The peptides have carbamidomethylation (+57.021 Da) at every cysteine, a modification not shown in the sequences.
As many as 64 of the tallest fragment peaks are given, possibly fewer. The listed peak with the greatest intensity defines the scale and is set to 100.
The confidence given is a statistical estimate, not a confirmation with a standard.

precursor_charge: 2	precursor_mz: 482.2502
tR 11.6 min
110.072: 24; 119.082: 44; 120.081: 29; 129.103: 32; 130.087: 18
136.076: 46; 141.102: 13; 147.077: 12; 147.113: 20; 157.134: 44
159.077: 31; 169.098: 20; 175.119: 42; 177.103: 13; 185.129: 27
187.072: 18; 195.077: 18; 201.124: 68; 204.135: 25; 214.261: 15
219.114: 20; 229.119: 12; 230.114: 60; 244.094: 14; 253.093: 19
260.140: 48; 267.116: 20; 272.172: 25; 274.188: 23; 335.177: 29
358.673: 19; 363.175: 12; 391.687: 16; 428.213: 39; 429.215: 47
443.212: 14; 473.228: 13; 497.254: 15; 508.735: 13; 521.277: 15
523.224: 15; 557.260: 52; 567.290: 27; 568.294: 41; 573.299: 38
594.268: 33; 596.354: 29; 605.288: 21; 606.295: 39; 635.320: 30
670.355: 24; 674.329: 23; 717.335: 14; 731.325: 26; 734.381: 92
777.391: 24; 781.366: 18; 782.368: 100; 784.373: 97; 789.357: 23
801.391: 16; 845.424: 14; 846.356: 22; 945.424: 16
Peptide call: TQVNSVMGK
Posterior probability: 99%
Mass error: +0.3 ppm | Matched intensity: 13% | Bond coverage: 6 of 8 | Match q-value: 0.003 | From protein: Reticulon (rtn1a, Q4G5V7) | Protein positions: 798-806 | Protein's organism: Danio rerio | Observed mass: 962.486 Da | Stretches of unproven order: T1-Q2, S5-V6
Explained peaks: y1-H2O 129.103; y1-NH3 130.087; y1 147.113; y2 204.135; b2 230.114; y3 335.177; y5 521.277; y6 635.320; y8-NH3 845.424

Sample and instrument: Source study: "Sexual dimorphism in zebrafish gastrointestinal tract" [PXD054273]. Material from Danio rerio was analysed. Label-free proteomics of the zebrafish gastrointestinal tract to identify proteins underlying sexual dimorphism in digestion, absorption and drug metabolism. Digestion of the proteins employed trypsin. Precursors were fragmented using HCD; instrument: Q Exactive HF.